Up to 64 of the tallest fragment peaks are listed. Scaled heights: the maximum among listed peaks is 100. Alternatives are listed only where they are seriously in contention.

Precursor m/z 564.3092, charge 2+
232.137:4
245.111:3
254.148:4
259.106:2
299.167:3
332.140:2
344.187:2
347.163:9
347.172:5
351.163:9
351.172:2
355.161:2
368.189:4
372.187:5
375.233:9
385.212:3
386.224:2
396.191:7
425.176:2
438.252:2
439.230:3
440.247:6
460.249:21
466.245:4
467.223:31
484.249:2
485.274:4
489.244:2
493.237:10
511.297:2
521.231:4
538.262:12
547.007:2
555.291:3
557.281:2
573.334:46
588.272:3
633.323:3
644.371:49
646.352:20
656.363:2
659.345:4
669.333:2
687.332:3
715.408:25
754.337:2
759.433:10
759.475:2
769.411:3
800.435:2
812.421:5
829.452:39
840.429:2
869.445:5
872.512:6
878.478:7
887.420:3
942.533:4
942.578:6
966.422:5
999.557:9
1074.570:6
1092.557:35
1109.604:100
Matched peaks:
232.137: y_2+
299.167: b_3+
347.163: y_3+
396.191: b_4-NH3+
460.249: y_4+
466.245: b_5-H2O+
467.223: b_5-NH3+
484.249: b_5+
538.262: b_6-NH3+
555.291: b_6+
573.334: y_5+
644.371: y_6+
715.408: y_7+
812.421: y_8-NH3+
829.452: y_8+
878.478: b_9-H2O+
942.533: y_9+
999.557: y_10+
ID: QGLNAALLDGR
Reliability: 99%
Close rivals: n/a
Precursor mass error: -5.0 ppm
Protein match: Vitamin B12 receptor (CCNA_01826, A0A0H3C7I0)
Location: 280-290
Order taken from the database: G10-R11

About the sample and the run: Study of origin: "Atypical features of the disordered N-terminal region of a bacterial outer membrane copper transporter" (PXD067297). In terms of species, the sample is from Caulobacter vibrioides NA1000. Sample details: strain: NA1000; medium: PYE. Enzyme: trypsin. Measurements were performed with timsTOF Pro as the instrument.